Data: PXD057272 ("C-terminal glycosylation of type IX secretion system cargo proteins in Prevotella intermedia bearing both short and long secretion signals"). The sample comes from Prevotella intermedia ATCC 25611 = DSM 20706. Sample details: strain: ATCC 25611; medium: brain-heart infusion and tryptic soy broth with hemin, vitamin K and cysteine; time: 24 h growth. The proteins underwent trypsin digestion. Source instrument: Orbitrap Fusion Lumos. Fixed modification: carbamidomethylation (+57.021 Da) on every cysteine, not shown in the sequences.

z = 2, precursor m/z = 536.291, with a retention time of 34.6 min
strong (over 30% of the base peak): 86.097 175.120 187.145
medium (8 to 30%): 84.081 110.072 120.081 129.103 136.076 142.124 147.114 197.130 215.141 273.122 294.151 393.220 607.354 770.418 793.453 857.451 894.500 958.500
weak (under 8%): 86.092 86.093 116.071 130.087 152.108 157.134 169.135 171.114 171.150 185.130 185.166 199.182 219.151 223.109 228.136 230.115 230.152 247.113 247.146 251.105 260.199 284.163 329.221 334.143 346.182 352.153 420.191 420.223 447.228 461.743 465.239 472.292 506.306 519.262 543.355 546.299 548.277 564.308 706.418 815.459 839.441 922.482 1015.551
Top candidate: ITSYTLVM(ox)K - 99%
PTMs: oxidation on M8 | Molecular formula: C48H82N10O15S | Explained intensity: 71% | Bond coverage: 8 of 8 | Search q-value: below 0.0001 | Measured neutral mass: 1070.567 Da
Fragment ions: 86.097 immonium L/I, 187.145 a2+, 857.451 y7+, 793.453 y7-CH4SO+, 215.141 b2+, 129.103 y1-H2O+, 294.151 y2+, 958.500 y8+, 136.076 immonium Y, 607.354 y5+, 393.220 y3+, 894.500 y8-CH4SO+, 197.130 b2-H2O+, 147.114 y1+, 770.418 y6+, 84.081 immonium K-NH3, 130.087 y1-NH3+, 284.163 b3-H2O+, 223.109 int SY-CO, 447.228 b4-H2O+, 543.355 y5-CH4SO+, 839.441 y7-H2O+, 506.306 y4+, 329.221 y3-CH4SO+, 465.239 b4+, 420.223 y7-H2O++, 334.143 int TSY-H2O, 706.418 y6-CH4SO+, 352.153 int TSY, 230.152 y2-CH4SO+, 251.105 int SY, 247.113 int VM(ox), 548.277 b5-H2O+